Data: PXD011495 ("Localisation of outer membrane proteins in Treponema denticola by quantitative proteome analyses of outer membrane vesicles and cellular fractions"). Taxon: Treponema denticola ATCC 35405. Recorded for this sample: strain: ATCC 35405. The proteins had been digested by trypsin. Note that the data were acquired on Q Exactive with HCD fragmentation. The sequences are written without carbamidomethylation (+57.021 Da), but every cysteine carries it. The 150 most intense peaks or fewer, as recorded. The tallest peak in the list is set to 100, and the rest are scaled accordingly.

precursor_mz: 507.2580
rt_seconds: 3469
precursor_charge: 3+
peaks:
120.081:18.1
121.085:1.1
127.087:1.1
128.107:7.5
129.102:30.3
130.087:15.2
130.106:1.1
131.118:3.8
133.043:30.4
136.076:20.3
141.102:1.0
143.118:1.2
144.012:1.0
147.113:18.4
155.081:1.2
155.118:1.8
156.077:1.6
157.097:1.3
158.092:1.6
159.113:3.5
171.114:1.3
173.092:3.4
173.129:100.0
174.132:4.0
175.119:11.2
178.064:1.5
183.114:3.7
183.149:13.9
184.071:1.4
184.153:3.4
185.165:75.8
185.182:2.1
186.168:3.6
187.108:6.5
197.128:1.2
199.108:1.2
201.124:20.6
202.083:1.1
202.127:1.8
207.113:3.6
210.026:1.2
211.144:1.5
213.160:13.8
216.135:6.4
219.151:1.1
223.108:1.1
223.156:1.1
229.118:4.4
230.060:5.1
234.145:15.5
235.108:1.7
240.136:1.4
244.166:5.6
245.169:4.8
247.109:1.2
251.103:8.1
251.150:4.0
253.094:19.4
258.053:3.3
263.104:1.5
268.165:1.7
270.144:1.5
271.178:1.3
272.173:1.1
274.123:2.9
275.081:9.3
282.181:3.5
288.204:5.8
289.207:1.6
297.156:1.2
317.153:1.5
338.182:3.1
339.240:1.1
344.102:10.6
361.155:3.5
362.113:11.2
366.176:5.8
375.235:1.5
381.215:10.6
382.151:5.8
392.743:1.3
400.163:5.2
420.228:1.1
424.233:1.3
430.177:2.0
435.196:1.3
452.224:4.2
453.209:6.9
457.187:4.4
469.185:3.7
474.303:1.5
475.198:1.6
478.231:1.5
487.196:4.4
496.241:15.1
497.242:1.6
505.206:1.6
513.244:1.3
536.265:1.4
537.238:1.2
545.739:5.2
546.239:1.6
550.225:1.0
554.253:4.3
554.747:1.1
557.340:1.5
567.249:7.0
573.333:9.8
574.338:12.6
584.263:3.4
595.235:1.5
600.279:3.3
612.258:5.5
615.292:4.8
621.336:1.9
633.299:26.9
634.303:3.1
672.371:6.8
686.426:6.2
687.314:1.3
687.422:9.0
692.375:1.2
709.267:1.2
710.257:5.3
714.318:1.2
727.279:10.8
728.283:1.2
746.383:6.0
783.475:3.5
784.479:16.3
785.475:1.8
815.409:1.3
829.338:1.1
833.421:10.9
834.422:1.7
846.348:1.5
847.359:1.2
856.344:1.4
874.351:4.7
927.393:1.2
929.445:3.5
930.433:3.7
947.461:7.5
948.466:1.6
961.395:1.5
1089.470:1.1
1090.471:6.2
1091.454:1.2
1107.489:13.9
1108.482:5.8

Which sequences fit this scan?
IVSICNSLHDFSK
Certainty: secure

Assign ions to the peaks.
147.113 [y(1)]; 234.145 [y(2)]; 381.215 [y(3)]; 496.241 [y(4)]; 633.299 [y(5)]; 317.153 [y(5)++]; 746.383 [y(6)]; 833.421 [y(7)]; 947.461 [y(8)]; 1107.489 [y(9)]; 554.253 [y(9)++]; 213.160 [b(2)]; 129.102 [y(1)-H2O]; 130.087 [y(1)-NH3]; 216.135 [y(2)-H2O]; 478.231 [y(4)-H2O]; 615.292 [y(5)-H2O]; 815.409 [y(7)-H2O]; 929.445 [y(8)-H2O]; 930.433 [y(8)-NH3]; 1089.470 [y(9)-H2O]; 1090.471 [y(9)-NH3]; 545.739 [y(9)-NH3++]; 282.181 [b(3)-H2O]; 185.165 [a(2)]; 338.182 [internal SLH]; 344.102 [internal CNS-H2O]; 361.155 [internal SIC]; 362.113 [internal CNS]; 366.176 [internal LHD]; 400.163 [internal HDF]; 452.224 [internal NSLH]; 453.209 [internal SLHD]; 475.198 [internal SICN]; 487.196 [internal HDFS]; 513.244 [internal LHDF]; 120.081 [imm F]; 133.043 [imm C(cam)]; 121.085 [imm F M+1]; 130.106 [y(1)-H2O M+1]; 186.168 [a(2) M+1]; 497.242 [y(4) M+1]; 546.239 [y(9)-NH3++ M+1]; 634.303 [y(5) M+1]; 834.422 [y(7) M+1]; 948.466 [y(8) M+1]

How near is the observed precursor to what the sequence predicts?
The error is +1.4 ppm relative to the theoretical m/z of 507.2573.

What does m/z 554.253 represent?
The ion observed at m/z 554.253 is y(9)++. It represents the last 9 residues (CNSLHDFSK), charge 2+.